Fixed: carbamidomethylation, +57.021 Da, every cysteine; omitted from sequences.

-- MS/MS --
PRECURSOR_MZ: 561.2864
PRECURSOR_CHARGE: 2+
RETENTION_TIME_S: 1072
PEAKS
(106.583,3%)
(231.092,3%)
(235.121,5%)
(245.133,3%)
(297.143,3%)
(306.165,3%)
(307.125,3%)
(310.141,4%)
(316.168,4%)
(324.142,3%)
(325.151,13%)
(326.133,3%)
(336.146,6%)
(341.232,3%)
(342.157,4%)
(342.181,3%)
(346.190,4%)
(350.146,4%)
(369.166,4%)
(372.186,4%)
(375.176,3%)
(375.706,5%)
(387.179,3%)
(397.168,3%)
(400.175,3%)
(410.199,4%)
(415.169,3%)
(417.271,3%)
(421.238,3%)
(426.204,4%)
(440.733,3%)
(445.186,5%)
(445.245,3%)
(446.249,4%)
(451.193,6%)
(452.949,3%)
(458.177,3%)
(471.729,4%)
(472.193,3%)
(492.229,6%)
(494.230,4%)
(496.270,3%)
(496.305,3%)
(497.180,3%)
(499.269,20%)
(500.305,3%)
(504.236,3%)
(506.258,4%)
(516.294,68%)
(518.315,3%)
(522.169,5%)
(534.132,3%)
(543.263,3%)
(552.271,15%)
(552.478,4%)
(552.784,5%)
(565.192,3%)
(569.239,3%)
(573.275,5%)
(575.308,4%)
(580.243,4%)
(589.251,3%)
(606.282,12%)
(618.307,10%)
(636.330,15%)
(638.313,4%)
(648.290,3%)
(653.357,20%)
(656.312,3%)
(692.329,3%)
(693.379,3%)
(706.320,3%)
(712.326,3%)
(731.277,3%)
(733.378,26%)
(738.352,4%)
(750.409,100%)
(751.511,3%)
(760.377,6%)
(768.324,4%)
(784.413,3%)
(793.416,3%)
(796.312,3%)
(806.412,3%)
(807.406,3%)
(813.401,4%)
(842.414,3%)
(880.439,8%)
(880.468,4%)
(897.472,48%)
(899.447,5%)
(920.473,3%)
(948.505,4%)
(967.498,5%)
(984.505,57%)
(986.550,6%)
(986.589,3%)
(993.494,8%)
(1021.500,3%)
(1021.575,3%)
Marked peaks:
245.133  int(IM)
306.165  y2
342.181  int(PIM)
375.706  y6²⁺
440.733  y7-NH3²⁺
499.269  y4-NH3
516.294  y4
552.271  p-H2O²⁺
552.784  p-NH3²⁺
606.282  b5
636.330  y5-NH3
653.357  y5
733.378  y6-NH3
750.409  y6
880.439  y7-NH3
897.472  y7
967.498  y8-NH3
984.505  y8
Best candidate: HSFPHPIMR [99%]
Modifications: none
Formula: C51H76N16O11S
Matched intensity: 57%
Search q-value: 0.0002
Source protein: Prothrombin (f2, A0A8C9Y2Z2)
Position in protein: 148-156
Measured neutral mass: 1120.558 Da
Residues the ladder does not order: P6-I7, M8-R9

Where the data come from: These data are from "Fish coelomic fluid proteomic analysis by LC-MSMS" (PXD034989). Digestion enzyme: trypsin. Note that the instrument was timsTOF Pro.